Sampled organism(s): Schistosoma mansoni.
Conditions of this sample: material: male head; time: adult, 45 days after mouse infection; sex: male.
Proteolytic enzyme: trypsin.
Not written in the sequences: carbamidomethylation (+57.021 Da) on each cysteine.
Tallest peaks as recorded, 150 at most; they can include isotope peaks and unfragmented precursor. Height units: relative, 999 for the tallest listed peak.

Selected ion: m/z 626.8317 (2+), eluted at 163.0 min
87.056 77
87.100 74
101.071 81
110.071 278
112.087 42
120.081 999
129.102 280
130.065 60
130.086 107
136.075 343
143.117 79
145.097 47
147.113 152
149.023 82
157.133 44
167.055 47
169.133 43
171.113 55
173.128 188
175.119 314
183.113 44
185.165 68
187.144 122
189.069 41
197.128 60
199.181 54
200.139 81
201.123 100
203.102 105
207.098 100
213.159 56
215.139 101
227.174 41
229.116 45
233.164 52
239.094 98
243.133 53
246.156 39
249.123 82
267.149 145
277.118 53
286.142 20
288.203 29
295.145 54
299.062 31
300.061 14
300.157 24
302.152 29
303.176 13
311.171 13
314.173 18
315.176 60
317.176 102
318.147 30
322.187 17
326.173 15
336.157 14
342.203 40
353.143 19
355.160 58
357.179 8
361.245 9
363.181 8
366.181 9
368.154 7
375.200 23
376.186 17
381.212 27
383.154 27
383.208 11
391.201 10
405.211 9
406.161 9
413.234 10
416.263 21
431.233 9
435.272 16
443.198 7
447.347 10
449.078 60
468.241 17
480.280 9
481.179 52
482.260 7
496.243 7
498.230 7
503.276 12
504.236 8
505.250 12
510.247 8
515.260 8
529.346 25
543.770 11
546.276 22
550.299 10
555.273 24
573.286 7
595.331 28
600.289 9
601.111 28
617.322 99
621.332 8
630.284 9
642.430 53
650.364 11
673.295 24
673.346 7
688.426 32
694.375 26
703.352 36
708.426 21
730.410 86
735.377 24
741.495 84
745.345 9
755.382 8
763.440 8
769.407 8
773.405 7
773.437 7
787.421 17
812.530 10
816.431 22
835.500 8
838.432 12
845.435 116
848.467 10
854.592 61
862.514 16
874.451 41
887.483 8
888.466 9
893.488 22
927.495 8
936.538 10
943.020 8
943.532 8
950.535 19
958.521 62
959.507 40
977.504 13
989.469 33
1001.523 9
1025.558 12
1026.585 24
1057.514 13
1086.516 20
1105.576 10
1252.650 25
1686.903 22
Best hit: FFIDLLEEAR
Estimated probability: 99%
PTMs: none
Formula: C59H89N13O17
Calculated mass: 1251.6499 Da
Precursor error: -0.9 ppm
Explained intensity: 28%
Backbone bonds with an ion: 8 of 9
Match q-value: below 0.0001
Measured neutral mass: 1251.649 Da
Peaks accounted for: 112.087 Imm-R-NH3; 120.081 Imm-F; 175.119 y1; 246.156 y2; 267.149 a2; 295.145 b2; 300.157 y5-H2O²⁺; 342.203 IDL internal; 375.200 y3; 376.186 FID internal; 504.236 y4; 617.322 y5; 730.410 y6; 845.435 y7; 958.521 y8; 1252.650 precursor